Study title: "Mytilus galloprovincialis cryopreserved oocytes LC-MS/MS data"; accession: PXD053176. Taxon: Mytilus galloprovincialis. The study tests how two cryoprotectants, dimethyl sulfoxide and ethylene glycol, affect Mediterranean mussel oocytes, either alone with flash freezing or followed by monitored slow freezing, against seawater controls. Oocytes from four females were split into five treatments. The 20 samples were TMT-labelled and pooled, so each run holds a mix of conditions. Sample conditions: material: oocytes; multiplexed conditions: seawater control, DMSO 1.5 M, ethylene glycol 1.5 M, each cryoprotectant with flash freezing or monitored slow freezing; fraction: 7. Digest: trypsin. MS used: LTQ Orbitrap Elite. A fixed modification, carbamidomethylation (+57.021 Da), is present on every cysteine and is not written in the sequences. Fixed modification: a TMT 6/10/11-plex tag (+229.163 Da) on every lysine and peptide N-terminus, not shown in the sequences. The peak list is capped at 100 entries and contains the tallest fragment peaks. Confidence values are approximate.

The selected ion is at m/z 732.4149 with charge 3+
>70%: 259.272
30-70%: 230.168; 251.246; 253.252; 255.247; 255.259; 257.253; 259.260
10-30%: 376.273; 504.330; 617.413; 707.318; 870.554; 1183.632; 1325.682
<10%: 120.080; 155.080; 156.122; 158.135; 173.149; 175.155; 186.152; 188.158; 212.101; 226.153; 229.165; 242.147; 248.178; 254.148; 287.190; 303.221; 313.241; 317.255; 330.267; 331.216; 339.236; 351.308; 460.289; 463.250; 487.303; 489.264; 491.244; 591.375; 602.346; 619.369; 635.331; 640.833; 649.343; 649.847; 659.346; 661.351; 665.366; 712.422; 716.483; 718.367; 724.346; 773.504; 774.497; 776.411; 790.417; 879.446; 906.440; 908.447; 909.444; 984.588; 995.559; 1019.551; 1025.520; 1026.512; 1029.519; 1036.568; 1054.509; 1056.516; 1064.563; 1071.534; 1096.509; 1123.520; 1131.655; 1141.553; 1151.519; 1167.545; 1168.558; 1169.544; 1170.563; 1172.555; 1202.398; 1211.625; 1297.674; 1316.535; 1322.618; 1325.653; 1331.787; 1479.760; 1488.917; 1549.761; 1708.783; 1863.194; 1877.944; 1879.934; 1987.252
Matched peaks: y1 (376.273), y2 (504.330), y3 (617.413), y4 (716.483), y5 (773.504), y6 (870.554), y7 (984.588), y8 (1131.655), y9 (1488.917), b1 (331.216), b2 (491.244), b4 (707.318), b5 (1064.563), b7 (1325.682), b9 (1479.760), y2-NH3 (487.303), a1 (303.221), a2 (463.250), internal PGV (254.148), internal KFN (619.369), immonium F (120.080), cleaved tag (230.168)
First choice: TCTDKFNPGVLQK - 99%
Mass error: -7.3 ppm
Share of listed intensity explained: 29%
Source protein: alpha-L-fucosidase (MGAL_10B090595, A0A8B6FU21)